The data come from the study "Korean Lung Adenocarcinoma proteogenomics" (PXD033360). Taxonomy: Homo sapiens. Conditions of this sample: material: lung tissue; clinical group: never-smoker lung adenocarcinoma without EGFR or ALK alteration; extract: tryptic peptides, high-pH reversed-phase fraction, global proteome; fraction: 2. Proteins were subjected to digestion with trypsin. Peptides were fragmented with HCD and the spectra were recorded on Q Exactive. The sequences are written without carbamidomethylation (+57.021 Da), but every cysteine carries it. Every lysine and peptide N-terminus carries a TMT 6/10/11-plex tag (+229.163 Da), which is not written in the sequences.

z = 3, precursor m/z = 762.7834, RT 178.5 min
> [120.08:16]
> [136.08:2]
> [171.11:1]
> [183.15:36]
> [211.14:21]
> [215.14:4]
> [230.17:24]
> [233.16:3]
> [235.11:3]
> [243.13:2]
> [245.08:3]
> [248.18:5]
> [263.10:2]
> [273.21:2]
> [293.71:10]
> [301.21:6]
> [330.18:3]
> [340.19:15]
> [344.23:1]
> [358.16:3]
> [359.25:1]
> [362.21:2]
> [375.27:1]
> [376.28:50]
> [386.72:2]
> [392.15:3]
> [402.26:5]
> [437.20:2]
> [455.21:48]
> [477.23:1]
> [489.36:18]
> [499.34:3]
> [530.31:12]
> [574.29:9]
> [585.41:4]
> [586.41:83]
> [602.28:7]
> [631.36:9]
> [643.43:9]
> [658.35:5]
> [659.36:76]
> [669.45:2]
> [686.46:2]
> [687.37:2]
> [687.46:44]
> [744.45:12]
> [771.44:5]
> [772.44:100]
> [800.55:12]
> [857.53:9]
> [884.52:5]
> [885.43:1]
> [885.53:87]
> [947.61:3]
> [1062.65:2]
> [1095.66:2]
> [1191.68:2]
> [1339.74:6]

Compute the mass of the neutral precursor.
Mass (neutral) 2285.328 Da, computed as (m/z − 1.00728) × 3.

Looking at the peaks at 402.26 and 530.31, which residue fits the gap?
The match is glutamine (Q): gap 128.05, residue mass 128.06.

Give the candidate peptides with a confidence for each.
ATQELIPIEDFITPLK
Probability correct: 0.99

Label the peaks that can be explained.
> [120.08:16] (imm(F))
> [136.08:2] (none)
> [171.11:1] (none)
> [183.15:36] (int(IP-CO))
> [211.14:21] (int(IP))
> [215.14:4] (int(IT))
> [230.17:24] (intact tag)
> [233.16:3] (none)
> [235.11:3] (int(DF-CO))
> [243.13:2] (int(EL))
> [245.08:3] (int(ED))
> [248.18:5] (none)
> [263.10:2] (int(DF))
> [273.21:2] (a1)
> [293.71:10] (y3²⁺)
> [301.21:6] (b1)
> [330.18:3] (none)
> [340.19:15] (int(PIE))
> [344.23:1] (y4²⁺)
> [358.16:3] (int(IED))
> [359.25:1] (y1-NH3)
> [362.21:2] (int(FIT))
> [375.27:1] (none)
> [376.28:50] (y1)
> [386.72:2] (none)
> [392.15:3] (int(EDF))
> [402.26:5] (b2)
> [437.20:2] (none)
> [455.21:48] (int(PIED))
> [477.23:1] (int(DFIT))
> [489.36:18] (y2)
> [499.34:3] (none)
> [530.31:12] (b3)
> [574.29:9] (none)
> [585.41:4] (none)
> [586.41:83] (y3)
> [602.28:7] (int(PIEDF))
> [631.36:9] (a4)
> [643.43:9] (none)
> [658.35:5] (none)
> [659.36:76] (b4)
> [669.45:2] (y4-H2O)
> [686.46:2] (none)
> [687.37:2] (none)
> [687.46:44] (y4)
> [744.45:12] (a5)
> [771.44:5] (none)
> [772.44:100] (b5)
> [800.55:12] (y5)
> [857.53:9] (a6)
> [884.52:5] (none)
> [885.43:1] (none)
> [885.53:87] (b6)
> [947.61:3] (y6)
> [1062.65:2] (y7)
> [1095.66:2] (b8)
> [1191.68:2] (y8)
> [1339.74:6] (b10)

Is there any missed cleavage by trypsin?
Count: 0.